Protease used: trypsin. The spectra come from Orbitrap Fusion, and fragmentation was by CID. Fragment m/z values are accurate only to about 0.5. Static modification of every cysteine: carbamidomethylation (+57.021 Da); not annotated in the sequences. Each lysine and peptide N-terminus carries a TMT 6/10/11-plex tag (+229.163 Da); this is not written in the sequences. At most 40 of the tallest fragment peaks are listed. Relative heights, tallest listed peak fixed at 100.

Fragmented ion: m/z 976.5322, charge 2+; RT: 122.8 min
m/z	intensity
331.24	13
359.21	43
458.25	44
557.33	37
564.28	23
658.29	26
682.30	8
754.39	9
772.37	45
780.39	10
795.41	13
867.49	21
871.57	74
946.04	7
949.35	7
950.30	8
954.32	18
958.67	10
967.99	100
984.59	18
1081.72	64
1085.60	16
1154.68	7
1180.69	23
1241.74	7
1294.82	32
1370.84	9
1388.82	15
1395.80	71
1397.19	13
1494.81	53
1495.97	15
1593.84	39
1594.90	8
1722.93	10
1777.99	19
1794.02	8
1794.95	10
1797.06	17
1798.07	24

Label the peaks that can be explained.
y4 at 564.28; y6 at 780.39; y7 at 867.49; y9 at 1081.72; y10 at 1180.69; y11 at 1294.82; y12 at 1395.80; y13 at 1494.81; y14 at 1593.84; b1 at 359.21; b2 at 458.25; b3 at 557.33; b4 at 658.29; b5 at 772.37; b6 at 871.57; b7 at 984.59; b8 at 1085.60; b11 at 1388.82; b14 at 1777.99; y8-H2O at 950.30; b5-H2O at 754.39; b9-H2O at 1154.68; b10-H2O at 1241.74; b11-H2O at 1370.84; a1 at 331.24; parent-H2O++ at 967.99; y13 M+1 at 1495.97; y14 M+1 at 1594.90

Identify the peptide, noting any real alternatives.
EVVTNVLTSSEFIER
Confidence: very high, 99%

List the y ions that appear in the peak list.
y4, y6, y7, y9, y10, y11, y12, y13 and y14.

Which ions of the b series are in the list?
b1, b2, b3, b4, b5, b6, b7, b8, b11 and b14.

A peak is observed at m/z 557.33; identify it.
m/z 557.33 = b3; the first 3 residues (EVV), charge 1+.

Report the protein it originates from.
rRNA adenine N(6)-methyltransferase (PAPYR_1682, A0ABQ8UT21), residues 264 to 278.